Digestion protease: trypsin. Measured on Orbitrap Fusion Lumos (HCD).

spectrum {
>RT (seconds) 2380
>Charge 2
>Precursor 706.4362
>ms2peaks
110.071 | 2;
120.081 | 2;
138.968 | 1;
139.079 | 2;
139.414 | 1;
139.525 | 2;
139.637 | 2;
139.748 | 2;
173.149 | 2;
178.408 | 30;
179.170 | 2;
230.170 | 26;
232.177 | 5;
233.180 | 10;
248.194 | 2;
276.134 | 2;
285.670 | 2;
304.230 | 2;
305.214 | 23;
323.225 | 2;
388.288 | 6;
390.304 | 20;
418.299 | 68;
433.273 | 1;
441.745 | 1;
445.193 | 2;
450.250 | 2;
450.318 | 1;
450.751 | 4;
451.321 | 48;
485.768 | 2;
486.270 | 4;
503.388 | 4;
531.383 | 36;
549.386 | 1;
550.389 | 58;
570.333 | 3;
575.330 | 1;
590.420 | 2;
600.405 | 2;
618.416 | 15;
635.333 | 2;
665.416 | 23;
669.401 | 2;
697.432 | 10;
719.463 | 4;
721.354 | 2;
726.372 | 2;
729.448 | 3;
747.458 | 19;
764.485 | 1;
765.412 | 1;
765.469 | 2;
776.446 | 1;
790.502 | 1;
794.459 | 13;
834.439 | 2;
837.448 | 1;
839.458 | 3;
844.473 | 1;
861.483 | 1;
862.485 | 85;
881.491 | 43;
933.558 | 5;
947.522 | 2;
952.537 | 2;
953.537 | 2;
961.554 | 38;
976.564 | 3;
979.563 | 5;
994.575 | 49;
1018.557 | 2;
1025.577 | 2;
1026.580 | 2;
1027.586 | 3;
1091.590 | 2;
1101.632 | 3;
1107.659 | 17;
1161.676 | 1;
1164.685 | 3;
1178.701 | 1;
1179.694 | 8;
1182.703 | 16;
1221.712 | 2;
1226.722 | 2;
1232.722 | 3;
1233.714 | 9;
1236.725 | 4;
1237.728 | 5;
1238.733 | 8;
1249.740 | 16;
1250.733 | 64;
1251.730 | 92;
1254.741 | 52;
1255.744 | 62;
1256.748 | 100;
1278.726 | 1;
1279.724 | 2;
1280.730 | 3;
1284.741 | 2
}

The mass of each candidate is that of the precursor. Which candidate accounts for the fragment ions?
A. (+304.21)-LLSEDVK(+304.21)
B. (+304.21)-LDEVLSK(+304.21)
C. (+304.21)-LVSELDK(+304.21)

Choice A, (+304.21)-LLSEDVK(+304.21).

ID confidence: high, 99%
Assignments:
tag ion: 305.21
a1+: 390.30
b1+: 418.30
internal LSED: 445.19
y1+: 451.32
a2+: 503.39
b2+: 531.38
y2+: 550.39
a3+: 590.42
b3-H2O+: 600.41
b3+: 618.42
y3+: 665.42
precursor-H2O++: 697.43
a4+: 719.46
b4-H2O+: 729.45
b4+: 747.46
y4-H2O+: 776.45
y4+: 794.46
b5-H2O+: 844.47
b5+: 862.49
y5+: 881.49
a6+: 933.56
b6+: 961.55
y6-H2O+: 976.56
y6+: 994.58